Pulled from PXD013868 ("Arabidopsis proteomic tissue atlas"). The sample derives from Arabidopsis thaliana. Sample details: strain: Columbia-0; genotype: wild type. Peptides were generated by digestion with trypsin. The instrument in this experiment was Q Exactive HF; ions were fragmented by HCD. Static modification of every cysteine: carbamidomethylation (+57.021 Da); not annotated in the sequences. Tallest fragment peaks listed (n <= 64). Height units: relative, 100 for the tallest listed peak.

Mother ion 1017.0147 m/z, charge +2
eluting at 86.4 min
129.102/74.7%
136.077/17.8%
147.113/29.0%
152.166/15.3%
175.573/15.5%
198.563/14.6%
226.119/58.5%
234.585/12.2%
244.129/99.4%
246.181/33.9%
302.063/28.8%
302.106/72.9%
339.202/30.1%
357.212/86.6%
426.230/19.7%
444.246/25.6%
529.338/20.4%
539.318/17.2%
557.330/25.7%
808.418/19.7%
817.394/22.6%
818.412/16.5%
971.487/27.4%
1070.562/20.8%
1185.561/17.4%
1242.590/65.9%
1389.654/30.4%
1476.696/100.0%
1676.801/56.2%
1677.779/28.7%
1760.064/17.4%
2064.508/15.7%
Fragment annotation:
* 129.10 = y1-18
* 136.08 = immonium Y
* 147.11 = y1
* 226.12 = b2-18
* 244.13 = b2
* 246.18 = y2
* 339.20 = b3-18
* 357.21 = b3
* 426.23 = b4-18
* 444.25 = b4
* 539.32 = b5-18
* 557.33 = b5
* 808.42 = y7
* 971.49 = y8
* 1070.56 = y9
* 1185.56 = y10
* 1242.59 = y11
* 1389.65 = y12
* 1476.70 = y13
* 1676.80 = y15
Putative peptide: DKISISFGDVYGNEVYVK
Confidence: almost certain, 99%
Precursor mass error: -0.2 ppm
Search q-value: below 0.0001